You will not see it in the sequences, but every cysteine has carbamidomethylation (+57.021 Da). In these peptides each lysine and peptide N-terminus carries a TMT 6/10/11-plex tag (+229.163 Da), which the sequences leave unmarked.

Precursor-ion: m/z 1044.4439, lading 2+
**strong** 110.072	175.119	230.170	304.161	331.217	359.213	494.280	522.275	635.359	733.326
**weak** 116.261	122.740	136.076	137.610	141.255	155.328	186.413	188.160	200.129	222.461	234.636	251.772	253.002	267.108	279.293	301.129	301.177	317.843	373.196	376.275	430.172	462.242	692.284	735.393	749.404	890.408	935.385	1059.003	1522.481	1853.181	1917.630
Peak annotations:
mz,ion
175.119,y1+ +R
304.161,y2+ +E
733.326,y5+ +YHE
935.385,y7+ +SD
359.213,b1+ +E
522.275,b2+ +Y
635.359,b3+ +I
749.404,b4+ +N
331.217,a1+
494.280,a2+
267.108,int. HE
301.129,int. YH
430.172,int. YHE
110.072,immonium H
136.076,immonium Y
230.170,tag ion
Interpretation: EYINECDSDYHEER, 0.99
Calculated monoisotopic mass: 2086.8741 Da | Precursor mass error: -0.4 ppm | Backbone bonds with an ion: 8 of 13 | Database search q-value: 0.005 | Source protein: Ubiquitin carboxyl-terminal hydrolase 9X (Usp9x, P70398) | Species: Mus musculus | Order taken from the database: E5-D7, S8-D9, Y10-E12

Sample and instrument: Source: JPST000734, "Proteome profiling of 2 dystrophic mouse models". Taxonomy: Mus musculus. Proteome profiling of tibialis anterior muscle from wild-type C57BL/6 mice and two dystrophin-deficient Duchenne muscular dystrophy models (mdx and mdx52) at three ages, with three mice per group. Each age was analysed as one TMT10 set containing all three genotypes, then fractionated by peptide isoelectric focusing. Experimental condition: strain: C57BL/6 background; material: tibialis anterior muscle; health: mixed: healthy and Duchenne muscular dystrophy models; time: 16 weeks of age; multiplexed genotypes: wild type, mdx, mdx52 (3 mice each); fraction: IEF fraction 17. Digest: trypsin. Setup: Q Exactive, HCD.